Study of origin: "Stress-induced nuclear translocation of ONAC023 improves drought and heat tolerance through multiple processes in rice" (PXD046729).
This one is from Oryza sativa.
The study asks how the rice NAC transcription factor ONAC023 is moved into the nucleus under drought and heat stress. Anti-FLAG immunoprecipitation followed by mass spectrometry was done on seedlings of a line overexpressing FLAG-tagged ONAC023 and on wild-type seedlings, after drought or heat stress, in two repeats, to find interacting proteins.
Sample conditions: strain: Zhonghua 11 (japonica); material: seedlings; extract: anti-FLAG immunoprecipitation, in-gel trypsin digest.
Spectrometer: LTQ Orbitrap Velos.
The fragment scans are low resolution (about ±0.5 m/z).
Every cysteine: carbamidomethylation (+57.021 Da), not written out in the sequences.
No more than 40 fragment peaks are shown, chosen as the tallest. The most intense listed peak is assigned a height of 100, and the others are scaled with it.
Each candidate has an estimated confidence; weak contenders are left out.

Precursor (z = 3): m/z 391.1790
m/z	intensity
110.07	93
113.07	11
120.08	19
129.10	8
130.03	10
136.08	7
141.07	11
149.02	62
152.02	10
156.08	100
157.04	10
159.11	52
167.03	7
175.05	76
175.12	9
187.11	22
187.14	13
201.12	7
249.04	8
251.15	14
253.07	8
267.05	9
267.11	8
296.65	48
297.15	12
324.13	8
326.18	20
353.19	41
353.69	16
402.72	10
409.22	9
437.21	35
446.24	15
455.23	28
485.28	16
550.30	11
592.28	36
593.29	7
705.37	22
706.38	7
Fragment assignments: y4+ at 592.28, y4++ at 296.65, y5+ +L at 705.37, y5++ at 353.19, y6++ +V at 402.72, y7++ +S at 446.24, y2-H3PO4++ at 113.07, a2+ at 253.07, imm H at 110.07, y4+ isotope at 593.29
Peptide candidates: {"T(+79.97)VSVLLRHS(+79.97)": "60%", "TVS(+79.97)VLLRHS(+79.97)": "35%"}
These differ only in where the modification sits.